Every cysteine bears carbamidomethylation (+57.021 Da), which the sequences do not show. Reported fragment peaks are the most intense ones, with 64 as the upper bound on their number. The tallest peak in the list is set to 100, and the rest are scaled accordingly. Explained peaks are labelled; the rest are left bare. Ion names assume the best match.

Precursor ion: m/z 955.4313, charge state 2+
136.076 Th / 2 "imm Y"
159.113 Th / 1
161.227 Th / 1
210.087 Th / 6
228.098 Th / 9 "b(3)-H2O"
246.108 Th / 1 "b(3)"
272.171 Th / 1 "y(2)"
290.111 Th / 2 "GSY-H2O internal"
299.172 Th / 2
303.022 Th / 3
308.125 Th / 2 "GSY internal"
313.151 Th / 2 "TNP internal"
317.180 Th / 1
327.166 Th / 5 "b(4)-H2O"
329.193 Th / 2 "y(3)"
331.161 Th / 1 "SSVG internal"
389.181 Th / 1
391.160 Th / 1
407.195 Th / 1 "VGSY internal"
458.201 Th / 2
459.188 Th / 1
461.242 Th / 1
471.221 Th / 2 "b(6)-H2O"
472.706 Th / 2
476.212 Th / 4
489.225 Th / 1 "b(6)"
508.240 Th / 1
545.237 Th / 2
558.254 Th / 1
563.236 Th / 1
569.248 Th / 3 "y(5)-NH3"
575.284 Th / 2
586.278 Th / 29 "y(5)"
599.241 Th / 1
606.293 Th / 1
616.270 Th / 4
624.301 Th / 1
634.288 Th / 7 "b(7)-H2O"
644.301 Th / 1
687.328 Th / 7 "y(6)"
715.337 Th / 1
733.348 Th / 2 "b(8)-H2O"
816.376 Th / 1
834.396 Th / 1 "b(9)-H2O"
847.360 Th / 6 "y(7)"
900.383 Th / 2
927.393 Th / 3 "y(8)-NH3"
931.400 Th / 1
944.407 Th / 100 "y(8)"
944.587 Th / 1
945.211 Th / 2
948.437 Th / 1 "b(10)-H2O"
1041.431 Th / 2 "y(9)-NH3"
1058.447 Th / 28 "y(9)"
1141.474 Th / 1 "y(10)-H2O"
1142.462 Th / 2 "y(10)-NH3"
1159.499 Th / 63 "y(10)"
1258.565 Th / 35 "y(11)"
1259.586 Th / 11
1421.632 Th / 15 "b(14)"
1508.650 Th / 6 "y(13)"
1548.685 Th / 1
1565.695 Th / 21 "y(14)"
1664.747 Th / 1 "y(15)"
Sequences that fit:
- ASSVGSYVTNPCTPCGPR	0.99
Modifications: only the fixed ones; Molecular formula: C78H124N24O28S2; Theoretical neutral mass: 1908.8458 Da; Matched intensity: 85%; Cleavages seen: 14 of 17; Neutral mass: 1908.848 Da; Residues whose order the peaks leave open: A1-S3, P17-R18

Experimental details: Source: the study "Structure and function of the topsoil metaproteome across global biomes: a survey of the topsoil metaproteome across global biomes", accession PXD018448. One composite topsoil sample per location was analysed. The sample: organism: soil microbial community; material: topsoil (0-10 cm, composite); extract: SDS boiling extraction, in-gel tryptic digest. Proteins were digested with trypsin. Which instrument and fragmentation? Q Exactive and HCD.